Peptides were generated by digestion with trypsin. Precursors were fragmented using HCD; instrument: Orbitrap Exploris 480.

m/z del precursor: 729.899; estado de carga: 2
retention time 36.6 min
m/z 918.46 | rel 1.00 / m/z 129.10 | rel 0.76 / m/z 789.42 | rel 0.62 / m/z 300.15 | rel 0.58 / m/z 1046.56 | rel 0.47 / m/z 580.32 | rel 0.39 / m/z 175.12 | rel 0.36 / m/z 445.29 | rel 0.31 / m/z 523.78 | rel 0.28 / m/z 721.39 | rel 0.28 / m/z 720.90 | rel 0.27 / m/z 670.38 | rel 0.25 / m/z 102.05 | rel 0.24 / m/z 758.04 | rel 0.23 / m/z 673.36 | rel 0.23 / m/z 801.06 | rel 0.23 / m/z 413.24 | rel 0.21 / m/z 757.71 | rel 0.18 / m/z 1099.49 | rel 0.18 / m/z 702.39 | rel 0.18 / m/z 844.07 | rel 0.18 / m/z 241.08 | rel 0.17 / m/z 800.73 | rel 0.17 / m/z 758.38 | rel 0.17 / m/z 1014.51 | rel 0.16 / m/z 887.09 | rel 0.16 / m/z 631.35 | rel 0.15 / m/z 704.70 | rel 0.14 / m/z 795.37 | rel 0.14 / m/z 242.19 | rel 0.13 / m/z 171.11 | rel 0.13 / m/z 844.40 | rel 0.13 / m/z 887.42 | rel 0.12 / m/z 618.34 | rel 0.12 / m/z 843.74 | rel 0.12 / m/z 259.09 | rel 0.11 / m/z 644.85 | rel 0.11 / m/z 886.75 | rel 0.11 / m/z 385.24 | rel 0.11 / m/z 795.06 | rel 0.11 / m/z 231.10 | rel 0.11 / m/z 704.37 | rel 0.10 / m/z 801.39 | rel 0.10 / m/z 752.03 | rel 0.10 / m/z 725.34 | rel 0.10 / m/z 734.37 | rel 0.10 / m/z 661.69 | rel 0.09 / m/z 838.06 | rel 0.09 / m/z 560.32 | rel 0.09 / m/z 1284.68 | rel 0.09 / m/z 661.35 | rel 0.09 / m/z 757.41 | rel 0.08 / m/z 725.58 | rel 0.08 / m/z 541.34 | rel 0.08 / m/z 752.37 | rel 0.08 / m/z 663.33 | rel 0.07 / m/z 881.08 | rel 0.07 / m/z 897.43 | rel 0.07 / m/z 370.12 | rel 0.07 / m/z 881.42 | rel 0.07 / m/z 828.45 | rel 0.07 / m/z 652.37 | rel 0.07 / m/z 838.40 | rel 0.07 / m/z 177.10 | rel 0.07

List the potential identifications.
LGELKESAADAAKR
Conf.: 0.99

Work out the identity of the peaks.
y1 175.12
y4 445.29
y5 560.32
y6 631.35
y7 702.39
y8 789.42
y9 918.46
y10 1046.56
y10++ 523.78
y11++ 580.32
y12++ 644.85
y13++ 673.36
b2 171.11
b3 300.15
b4 413.24
b5 541.34
b6 670.38
b7 757.41
b8 828.45
b10 1014.51
b13 1284.68
b6-H2O 652.37
a4 385.24
prec-H2O++ 720.90
prec-NH3++ 721.39
internal-LK 242.19
imm E 102.05

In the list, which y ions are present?
y1, y4, y5, y6, y7, y8, y9, y10, y11, y12 and y13.

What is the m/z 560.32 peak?
Peak m/z 560.32 -> y5: the last 5 residues (DAAKR), charge 1+.

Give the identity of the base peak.
The peak at m/z 918.46 belongs to y9, i.e. the last 9 residues (ESAADAAKR), charge 1+.

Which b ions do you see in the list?
b2, b3, b4, b5, b6, b7, b8, b10 and b13.